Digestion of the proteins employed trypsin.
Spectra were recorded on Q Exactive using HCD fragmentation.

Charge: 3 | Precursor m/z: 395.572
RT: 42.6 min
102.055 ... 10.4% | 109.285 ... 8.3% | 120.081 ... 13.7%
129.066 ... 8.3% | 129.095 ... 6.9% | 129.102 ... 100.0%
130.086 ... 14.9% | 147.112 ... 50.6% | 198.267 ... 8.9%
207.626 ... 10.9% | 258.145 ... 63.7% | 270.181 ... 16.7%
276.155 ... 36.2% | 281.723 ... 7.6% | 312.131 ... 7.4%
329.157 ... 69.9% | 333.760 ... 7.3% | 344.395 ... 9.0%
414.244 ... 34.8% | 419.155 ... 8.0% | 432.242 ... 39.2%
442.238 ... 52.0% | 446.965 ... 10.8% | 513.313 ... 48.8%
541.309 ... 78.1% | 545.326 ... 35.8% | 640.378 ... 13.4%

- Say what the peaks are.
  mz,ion
147.112,y(1)+
276.155,y(2)+
432.242,y(4)+
545.326,y(5)+
329.157,b(3)+
442.238,b(4)+
541.309,b(5)+
640.378,b(6)+
129.102,y(1)-H2O+
130.086,y(1)-NH3+
258.145,y(2)-H2O+
312.131,b(3)-NH3+
414.244,a(4)+
513.313,a(5)+
270.181,VLG internal
102.055,immonium E

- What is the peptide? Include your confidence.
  {"GRDIVVLGVEK": "99%"}